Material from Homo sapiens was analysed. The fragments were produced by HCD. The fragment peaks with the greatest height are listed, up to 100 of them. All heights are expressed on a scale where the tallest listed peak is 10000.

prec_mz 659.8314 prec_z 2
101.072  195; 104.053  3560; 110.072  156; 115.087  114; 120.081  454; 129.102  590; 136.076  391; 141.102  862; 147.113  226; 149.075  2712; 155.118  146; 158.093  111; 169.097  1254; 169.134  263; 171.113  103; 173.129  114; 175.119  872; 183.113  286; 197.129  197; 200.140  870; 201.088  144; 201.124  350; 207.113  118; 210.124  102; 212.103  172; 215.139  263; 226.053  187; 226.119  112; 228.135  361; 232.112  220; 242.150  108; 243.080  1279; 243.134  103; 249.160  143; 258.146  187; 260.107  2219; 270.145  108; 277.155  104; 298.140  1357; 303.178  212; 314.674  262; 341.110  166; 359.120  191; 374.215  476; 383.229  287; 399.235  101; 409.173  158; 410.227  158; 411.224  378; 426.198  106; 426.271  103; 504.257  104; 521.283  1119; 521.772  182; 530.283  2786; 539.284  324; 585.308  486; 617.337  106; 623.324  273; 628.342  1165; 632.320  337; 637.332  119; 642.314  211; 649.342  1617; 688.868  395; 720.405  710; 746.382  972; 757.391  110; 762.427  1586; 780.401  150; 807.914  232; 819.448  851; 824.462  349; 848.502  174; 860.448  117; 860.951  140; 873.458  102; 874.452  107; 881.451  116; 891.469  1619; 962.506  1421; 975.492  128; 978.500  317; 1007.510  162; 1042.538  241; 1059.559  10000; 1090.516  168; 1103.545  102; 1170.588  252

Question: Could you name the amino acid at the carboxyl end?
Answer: Arginine (R)

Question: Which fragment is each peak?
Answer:
mz,ion
175.119,y1
303.178,y2
374.215,y3
521.283,y4
649.342,y5
762.427,y6
891.469,y7
962.506,y8
1059.559,y9
530.283,y9++
260.107,b2
158.093,y1-NH3
504.257,y4-NH3
632.320,y5-NH3
873.458,y7-H2O
1042.538,y9-NH3
521.772,y9-NH3++
1170.588,y10-NH3
585.308,y10-H2O++
243.080,b2-NH3
232.112,a2
141.102,internal PA-CO
169.097,internal PA
201.088,internal AE
215.139,internal EI-CO
226.119,internal QP
242.150,internal IQ
243.134,internal EI
298.140,internal PAE
411.224,internal PAEI
426.198,internal QPAE
539.284,internal PAEIQ
101.072,imm Q
104.053,imm M
120.081,imm F

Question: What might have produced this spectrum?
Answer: MQPAEIQFAQR (secure)

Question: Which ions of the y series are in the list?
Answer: y1, y2, y3, y4, y5, y6, y7, y8 and y9.

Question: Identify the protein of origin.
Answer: Ribosomal RNA processing protein 1 homolog B (RRP1B, Q14684), residues 5 to 15.